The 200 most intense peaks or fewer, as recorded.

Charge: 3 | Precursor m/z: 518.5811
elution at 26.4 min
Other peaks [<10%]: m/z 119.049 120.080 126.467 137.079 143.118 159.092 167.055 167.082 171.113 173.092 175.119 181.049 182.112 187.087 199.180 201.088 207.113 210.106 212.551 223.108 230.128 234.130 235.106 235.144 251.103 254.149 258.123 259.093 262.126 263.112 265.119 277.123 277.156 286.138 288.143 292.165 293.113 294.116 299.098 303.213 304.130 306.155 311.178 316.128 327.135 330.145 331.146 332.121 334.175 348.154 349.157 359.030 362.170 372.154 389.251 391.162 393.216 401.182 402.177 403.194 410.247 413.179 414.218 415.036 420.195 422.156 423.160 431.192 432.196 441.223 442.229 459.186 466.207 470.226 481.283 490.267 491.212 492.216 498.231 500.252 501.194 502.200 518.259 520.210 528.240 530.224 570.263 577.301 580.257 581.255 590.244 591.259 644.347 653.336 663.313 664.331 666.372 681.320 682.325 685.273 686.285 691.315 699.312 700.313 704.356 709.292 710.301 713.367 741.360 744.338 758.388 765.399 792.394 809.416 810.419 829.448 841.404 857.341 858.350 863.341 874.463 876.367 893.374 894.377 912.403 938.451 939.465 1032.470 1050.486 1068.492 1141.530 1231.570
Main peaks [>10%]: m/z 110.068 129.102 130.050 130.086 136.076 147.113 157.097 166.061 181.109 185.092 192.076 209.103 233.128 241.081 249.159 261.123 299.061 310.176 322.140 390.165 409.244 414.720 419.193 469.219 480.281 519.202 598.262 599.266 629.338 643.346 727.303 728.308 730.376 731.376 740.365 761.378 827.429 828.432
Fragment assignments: b(2) (209.103), immonium Y (136.076), y(2) (310.176), internal PYE (390.165), y(6) (730.376), y(7) (827.429), b(5) (598.262), b(6) (727.303), internal PY-CO (233.128), y(5) (643.346), internal PY (261.123), y(4) (480.281), y(1)-H2O (129.102), internal PSYA (419.193), y(1) (147.113), b(4) (469.219), y(3) (409.244), y(7) isotope (828.432), a(2) (181.109), y(6) isotope (731.376), b(6) isotope (728.308), internal SYA (322.140), internal EE-H2O (241.081), y(1)-NH3 (130.086), internal PS (185.092), b(5) isotope (599.266), internal PS-CO (157.097), internal PSYAV (518.259), y(7)++ (414.218), y(7)-H2O (809.416), internal YA (235.106), internal YAV (334.175), a(6) (699.312), y(5) isotope (644.347), y(2) isotope (311.178), b(8)-H2O (893.374), a(4) (441.223), internal PSY (348.154), internal YE (293.113), internal YEE (422.156), internal PSY-H2O (330.145), y(2)-H2O (292.165), y(7)-H2O isotope (810.419), y(4) isotope (481.283), internal EE (259.093), internal SY (251.103), b(3) (306.155), b(6)-H2O (709.292), b(8)-H2O isotope (894.377), internal YA-CO (207.113), internal PS-H2O (167.082), internal PSYAVY (681.320), internal AV (171.113), internal PY-CO isotope (234.130), b(2) isotope (210.106), y(9)-NH3 (1068.492), y(3) isotope (410.247), a(5) (570.263), internal PY isotope (262.126), internal PSYA isotope (420.195), internal AV-CO (143.118), internal SY-CO (223.108), internal YE-CO (265.119), b(4) isotope (470.226), immonium Y isotope (137.079), internal PYE-H2O (372.154), internal SYA-H2O (304.130), b(6)-H2O isotope (710.301), a(4) isotope (442.229), b(3)-H2O (288.143), internal YEE isotope (423.160), internal YE isotope (294.116), internal PSY isotope (349.157), internal PSYAVY isotope (682.325), a(6) isotope (700.313), a(2) isotope (182.112), internal PSY-H2O isotope (331.146)
Best candidate: AHPYEEPSYAVYK, firm, 99%
Modified residues: none
Chemical formula: C73H100N16O22
Calculated mass: 1552.7198 Da
Precursor error: +1.1 ppm
Species: Sordaria macrospora
Order not fixed by the main ion series: A1-H2

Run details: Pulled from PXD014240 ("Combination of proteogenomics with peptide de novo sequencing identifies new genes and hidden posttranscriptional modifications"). Sample source (organism): Sordaria macrospora. The sample: strain: R19027 (wild type); genotype: wild type; genome: PRJNA391581; material: mycelium; time: 7 days; medium: BMM liquid medium; method: trypsin digestion, pH 8. The peptides come from proteins digested with trypsin.